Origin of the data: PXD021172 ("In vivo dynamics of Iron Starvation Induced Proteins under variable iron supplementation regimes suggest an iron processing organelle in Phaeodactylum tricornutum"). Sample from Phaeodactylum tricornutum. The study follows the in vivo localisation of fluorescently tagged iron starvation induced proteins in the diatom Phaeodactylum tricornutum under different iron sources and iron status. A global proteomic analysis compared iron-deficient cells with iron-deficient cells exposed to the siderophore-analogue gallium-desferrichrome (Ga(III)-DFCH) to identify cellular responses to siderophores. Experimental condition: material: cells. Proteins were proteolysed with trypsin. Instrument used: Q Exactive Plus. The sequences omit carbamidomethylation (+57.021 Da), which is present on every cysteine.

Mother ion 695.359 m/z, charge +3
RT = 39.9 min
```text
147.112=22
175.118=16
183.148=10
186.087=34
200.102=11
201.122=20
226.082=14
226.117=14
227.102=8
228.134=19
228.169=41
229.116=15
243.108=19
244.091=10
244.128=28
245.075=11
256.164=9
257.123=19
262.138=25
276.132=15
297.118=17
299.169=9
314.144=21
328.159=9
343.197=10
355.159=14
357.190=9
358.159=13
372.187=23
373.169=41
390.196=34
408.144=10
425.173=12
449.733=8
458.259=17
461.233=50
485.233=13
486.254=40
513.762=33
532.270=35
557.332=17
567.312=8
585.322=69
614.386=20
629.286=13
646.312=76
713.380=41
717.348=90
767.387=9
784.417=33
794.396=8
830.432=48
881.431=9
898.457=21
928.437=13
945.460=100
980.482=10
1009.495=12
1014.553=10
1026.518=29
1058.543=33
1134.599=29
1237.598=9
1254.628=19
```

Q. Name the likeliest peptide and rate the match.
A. KDEIVQANQLDLANAAQDK (almost certain)

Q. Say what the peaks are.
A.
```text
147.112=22 y1
175.118=16 ?
183.148=10 ?
186.087=34 AN internal
200.102=11 QA internal
201.122=20 LD-CO internal
226.082=14 ?
226.117=14 b2-H2O
227.102=8 b2-NH3
228.134=19 VQ internal
228.169=41 ?
229.116=15 LD internal
243.108=19 NQ internal
244.091=10 QD internal
244.128=28 b2
245.075=11 DE internal
256.164=9 ?
257.123=19 ANA internal
262.138=25 y2
276.132=15 ?
297.118=17 ?
299.169=9 VQA internal
314.144=21 QAN internal
328.159=9 ANAA internal
343.197=10 ?
355.159=14 b3-H2O
357.190=9 b6++
358.159=13 DEI internal
372.187=23 y3-H2O
373.169=41 b3
390.196=34 y3
408.144=10 ?
425.173=12 ?
449.733=8 b8++
458.259=17 a4
461.233=50 y4
485.233=13 ?
486.254=40 b4
513.762=33 b9++
532.270=35 y5
557.332=17 ?
567.312=8 b5-H2O
585.322=69 b5
614.386=20 ?
629.286=13 y6-NH3
646.312=76 y6
713.380=41 b6
717.348=90 y7
767.387=9 b7-NH3
784.417=33 b7
794.396=8 ?
830.432=48 y8
881.431=9 b8-NH3
898.457=21 b8
928.437=13 y9-NH3
945.460=100 y9
980.482=10 ?
1009.495=12 b9-NH3
1014.553=10 ?
1026.518=29 b9
1058.543=33 y10
1134.599=29 ?
1237.598=9 b11-NH3
1254.628=19 b11
```

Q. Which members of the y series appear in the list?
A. y1, y2, y3, y4, y5, y6, y7, y8, y9 and y10.

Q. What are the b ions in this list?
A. b2, b3, b4, b5, b6, b7, b8, b9 and b11.